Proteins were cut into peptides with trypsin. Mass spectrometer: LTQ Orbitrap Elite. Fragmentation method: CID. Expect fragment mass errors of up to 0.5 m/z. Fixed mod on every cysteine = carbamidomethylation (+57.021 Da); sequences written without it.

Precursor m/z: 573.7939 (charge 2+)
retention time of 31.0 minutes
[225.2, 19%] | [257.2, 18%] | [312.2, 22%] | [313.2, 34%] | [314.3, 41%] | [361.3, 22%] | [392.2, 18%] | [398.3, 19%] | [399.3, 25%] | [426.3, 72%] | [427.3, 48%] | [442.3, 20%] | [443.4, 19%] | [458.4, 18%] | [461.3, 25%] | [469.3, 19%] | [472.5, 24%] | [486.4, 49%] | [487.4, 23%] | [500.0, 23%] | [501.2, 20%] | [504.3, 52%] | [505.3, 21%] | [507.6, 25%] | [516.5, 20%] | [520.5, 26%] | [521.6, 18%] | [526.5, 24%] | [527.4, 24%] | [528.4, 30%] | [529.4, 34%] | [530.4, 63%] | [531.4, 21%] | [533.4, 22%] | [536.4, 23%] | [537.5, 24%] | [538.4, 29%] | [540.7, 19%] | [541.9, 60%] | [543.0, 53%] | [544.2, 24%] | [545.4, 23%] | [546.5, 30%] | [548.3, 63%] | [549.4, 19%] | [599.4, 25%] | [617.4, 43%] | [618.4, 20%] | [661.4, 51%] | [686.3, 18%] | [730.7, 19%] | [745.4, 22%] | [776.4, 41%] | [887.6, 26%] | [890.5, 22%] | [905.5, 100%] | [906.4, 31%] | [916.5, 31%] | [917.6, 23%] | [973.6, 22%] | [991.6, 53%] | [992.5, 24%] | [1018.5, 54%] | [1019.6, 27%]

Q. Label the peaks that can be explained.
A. 257.2 = y2 | 461.3 = y4 | 548.3 = y5 | 661.4 = y6 | 776.4 = y7 | 905.5 = y8 | 1018.5 = y9 | 486.4 = b4 | 599.4 = b5 | 890.5 = b8 | 991.6 = b9 | 225.2 = b2-NH3 | 469.3 = b4-NH3 | 973.6 = b9-H2O | 549.4 = y5 M+1 | 906.4 = y8 M+1 | 992.5 = b9 M+1 | 1019.6 = y9 M+1

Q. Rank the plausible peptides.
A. KIEDISGFTH [secure]